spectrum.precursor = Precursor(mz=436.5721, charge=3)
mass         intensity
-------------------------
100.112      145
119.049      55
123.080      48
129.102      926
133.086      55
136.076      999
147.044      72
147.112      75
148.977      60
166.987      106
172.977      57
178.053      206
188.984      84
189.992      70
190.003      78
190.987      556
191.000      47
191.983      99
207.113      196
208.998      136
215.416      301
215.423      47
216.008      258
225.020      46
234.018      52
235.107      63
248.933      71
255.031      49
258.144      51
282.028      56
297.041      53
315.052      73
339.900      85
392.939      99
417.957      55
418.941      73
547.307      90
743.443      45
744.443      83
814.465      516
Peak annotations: y1-H2O = 129.102, immonium Y = 136.076, y1 = 147.112, a2 = 207.113, b2 = 235.107, y2-H2O = 258.144, y5 = 547.307, y8 = 814.465
Candidate sequences: {"YAMKPGLSALEK": "90%"}
Modifications: none
Molecular formula: C59H98N14O17S
Calculated monoisotopic mass: 1306.6955 Da
Explained intensity: 47%
Bond coverage: 4 of 11
Protein: Phycobiliprotein ApcE (apcE, Q55544)
Species: Synechocystis sp.
Measured neutral mass: 1306.694 Da
Stretches of unproven order: Y1-A2, M3-K4, P5-L7, S8-E11

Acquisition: The specimen is from Synechocystis sp. PCC 6803. Sample conditions: strain: PCC 6803 wild type; material: cells; genotype: wild type carrying rhamnose-inducible FLAG-tagged protein plasmid; medium: CD medium, high-density cultivation; time: 24 h after rhamnose induction; extract: anti-FLAG co-immunoprecipitation eluate. Protein digestion was performed with trypsin. Mass spectrometer used: Q Exactive HF. Note that fragments of known charge are reported as if singly charged.